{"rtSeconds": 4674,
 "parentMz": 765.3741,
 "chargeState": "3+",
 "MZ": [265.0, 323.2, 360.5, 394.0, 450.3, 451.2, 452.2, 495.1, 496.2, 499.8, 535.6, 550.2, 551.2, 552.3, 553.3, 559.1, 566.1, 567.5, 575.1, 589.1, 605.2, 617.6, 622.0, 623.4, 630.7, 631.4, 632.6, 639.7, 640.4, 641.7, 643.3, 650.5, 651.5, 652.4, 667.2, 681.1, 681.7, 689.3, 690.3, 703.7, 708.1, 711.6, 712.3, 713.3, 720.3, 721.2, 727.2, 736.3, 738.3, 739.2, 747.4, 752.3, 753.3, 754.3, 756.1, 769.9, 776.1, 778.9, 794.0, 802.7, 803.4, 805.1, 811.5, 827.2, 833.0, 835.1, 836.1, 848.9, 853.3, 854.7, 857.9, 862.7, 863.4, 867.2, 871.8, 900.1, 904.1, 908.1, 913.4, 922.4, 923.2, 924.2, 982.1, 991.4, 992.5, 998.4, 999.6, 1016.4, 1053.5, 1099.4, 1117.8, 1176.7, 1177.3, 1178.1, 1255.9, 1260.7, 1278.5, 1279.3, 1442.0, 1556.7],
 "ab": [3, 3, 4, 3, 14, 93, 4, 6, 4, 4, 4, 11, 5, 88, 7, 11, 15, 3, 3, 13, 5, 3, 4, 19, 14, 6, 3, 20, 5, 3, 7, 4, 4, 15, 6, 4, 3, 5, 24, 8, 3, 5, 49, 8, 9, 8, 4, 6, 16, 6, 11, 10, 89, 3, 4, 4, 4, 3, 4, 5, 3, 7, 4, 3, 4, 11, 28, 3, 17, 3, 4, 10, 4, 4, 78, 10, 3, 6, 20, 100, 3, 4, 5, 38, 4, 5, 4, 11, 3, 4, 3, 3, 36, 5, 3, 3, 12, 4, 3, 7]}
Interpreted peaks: y1 +K[+304.2071] 451.2 | y2 +T 552.3 | y3 +A 623.4 | y4 +D 738.3 | y5 +D 853.3 | y6 +Y 1016.4 | y7++ +T 559.1 | y8++ +W 652.4 | b4 690.3 | b7 +DGE 991.4 | b8 +W 1177.3 | b8++ 589.1 | b9 +T 1278.5 | b9++ 639.7 | b11 +YD 1556.7 | b12++ +D 836.1 | b13++ +A 871.8 | b14++ +T 922.4 | y4-H2O 720.3 | y6-H2O 998.4 | y7-H2O++ 550.2 | b9-H2O++ 630.7 | b10-H2O++ 712.3 | b13-H2O++ 862.7 | b14-H2O++ 913.4 | y1 iso1 452.2 | y2 iso1 553.3 | y4 iso1 739.2 | b7 iso1 992.5 | y6-H2O iso1 999.6
Shortlist:
#1 [+304.2071]-DNGVDGEWTYDDATK[+304.2071] - secure
Precursor error: +0.4 ppm; Backbone bonds with an ion: 9 of 14; Taxon: Streptococcus sp.; Order taken from the database: D1-V4, D5-E7

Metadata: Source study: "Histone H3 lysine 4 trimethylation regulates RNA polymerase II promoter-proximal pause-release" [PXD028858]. Sample source (organism): Mus musculus. Experimental condition: strain: E14 embryonic stem cells, DPY30-mAID; material: cells; extract: immunoprecipitate; mixed conditions: vehicle (DMSO) 0 h and auxin 8 h; anti-RNA polymerase II and IgG control pull-downs. Enzyme used for proteolysis: trypsin. MS instrument: Orbitrap Fusion Lumos | fragmentation: CID. Low-resolution MS/MS; allow 0.5 m/z on fragment masses.